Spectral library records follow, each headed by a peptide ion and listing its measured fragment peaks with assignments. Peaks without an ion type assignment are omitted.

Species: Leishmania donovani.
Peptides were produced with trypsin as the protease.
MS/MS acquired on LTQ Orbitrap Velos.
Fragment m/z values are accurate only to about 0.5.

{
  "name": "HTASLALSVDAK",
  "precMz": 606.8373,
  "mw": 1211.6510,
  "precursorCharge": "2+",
  "mz": [218.13,239.06,492.26,563.32,632.45,880.39,974.61,1075.50],
  "intensity": [0.46,0.20,0.68,0.61,0.25,0.59,1.00,0.28],
  "ann": ["y2","b2","b5-H2O","b6-H2O","y6","b9","y10","y11"]
}
Confidence in the match: secure, 99%

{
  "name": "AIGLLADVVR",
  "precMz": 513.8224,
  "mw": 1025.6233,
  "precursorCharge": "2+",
  "mz": [157.13,175.08,185.10,242.09,274.17,327.28,337.20,355.21,373.27,440.32,450.37,468.33,488.38,539.45,559.32,672.43,673.46,753.54,842.50,852.57],
  "intensity": [0.19,0.05,0.18,0.19,0.09,0.35,0.02,0.29,0.06,0.15,0.03,0.49,0.29,0.11,1.00,0.95,0.12,0.07,0.88,0.07],
  "ann": ["a2 or y1-H2O","y1","b2","b3","y2","a4","b4-H2O","b4","y3","a5","b5-H2O","b5","y4","b6","y5","y6","y6 13C","b8","y8","b9"]
}
Confidence in the match: secure, 99%

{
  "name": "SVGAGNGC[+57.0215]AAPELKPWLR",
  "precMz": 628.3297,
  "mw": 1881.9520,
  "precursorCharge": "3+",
  "mz": [187.19,244.24,287.21,315.20,423.27,519.86,555.45,571.33,590.97,699.74,785.32,820.47,849.22,854.44,942.48,1038.74],
  "intensity": [0.16,0.27,0.16,0.23,0.09,0.12,0.17,0.23,0.11,0.18,0.43,0.13,1.00,0.08,0.09,0.09],
  "ann": ["b2","b3","a4","b4","b10^2","y8^2","y9^2","y4","y10^2","y12^2","y14^2","y15^2","y16^2","b17^2","b11","y8"]
}
Confidence in the match: secure, 99%

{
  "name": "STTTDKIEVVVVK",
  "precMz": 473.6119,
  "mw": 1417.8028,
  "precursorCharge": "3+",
  "mz": [147.10,161.05,171.07,173.12,189.07,228.12,229.17,246.07,272.14,345.25,444.25,488.14,543.41,565.69,616.09,666.55,672.43,785.62],
  "intensity": [0.27,0.31,0.19,0.36,0.94,0.14,0.25,0.38,0.26,0.46,0.49,0.31,1.00,0.36,0.83,0.20,0.61,0.25],
  "ann": ["y1","a2","b2-H2O","y3^2","b2","y2-H2O","y2-NH3","y2","b3-H2O or y5^2","y3","y4","b9^2 or b5-H2O","y5","y10^2","y11^2","y12^2","y6","y7"]
}
Confidence in the match: secure, 99%

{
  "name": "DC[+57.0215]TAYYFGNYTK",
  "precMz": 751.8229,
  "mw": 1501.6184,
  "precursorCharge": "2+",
  "mz": [248.13,275.97,377.01,411.12,448.16,525.31,582.21,611.19,729.35,756.23,892.41,921.36,1055.44,1074.47,1126.43,1227.64,1238.34,1255.50],
  "intensity": [0.11,0.11,0.09,0.12,0.22,0.16,0.75,0.20,0.36,0.21,1.00,0.14,0.70,0.12,0.13,0.33,0.14,0.15],
  "ann": ["y2","b2","b3","y3","b4","y4","y5","b5","y6","b6-H2O","y7","b7","y8","b9-H2O","y9","y10","b10-NH3","b10"]
}
Confidence in the match: secure, 99%